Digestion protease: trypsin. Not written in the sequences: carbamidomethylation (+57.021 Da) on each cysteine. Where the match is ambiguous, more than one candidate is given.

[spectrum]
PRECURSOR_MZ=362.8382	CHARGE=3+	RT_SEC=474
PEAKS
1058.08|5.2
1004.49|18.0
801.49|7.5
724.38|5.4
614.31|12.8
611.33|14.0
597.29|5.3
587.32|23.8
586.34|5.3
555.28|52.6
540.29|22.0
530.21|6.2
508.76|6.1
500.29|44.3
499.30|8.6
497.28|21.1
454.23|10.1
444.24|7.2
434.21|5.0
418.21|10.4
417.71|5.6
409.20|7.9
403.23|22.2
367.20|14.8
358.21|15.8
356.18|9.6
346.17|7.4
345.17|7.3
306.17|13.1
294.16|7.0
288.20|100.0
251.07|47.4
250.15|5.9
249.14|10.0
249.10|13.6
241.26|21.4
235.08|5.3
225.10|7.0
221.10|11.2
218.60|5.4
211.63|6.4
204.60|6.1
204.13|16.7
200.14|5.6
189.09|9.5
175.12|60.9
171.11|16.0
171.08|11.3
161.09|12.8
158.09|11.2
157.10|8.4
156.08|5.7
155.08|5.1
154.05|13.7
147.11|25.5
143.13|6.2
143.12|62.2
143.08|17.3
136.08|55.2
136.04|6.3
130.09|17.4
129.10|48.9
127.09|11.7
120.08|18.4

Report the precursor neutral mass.
1085.493 Da = 3 × (m/z − 1.00728).

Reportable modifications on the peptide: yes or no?
Yes, the peptide carries oxidation on M2 and deamidation on N7.

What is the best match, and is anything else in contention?
1. SM(ox)QHSPN(deam)LR - 99%

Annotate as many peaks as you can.
y1 = 175.12; y2 = 288.20; y3 = 403.23; y4 = 500.29; y5 = 587.32; y5(2+) = 294.16; y6 = 724.38; b2 = 235.08; y1-NH3 = 158.09; y7-H2O(2+) = 417.71; y7-NH3(2+) = 418.21; b2-CH4SO = 171.08

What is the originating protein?
Nebulette (NEBL, O76041), residues 949 to 957.

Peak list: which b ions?
b2.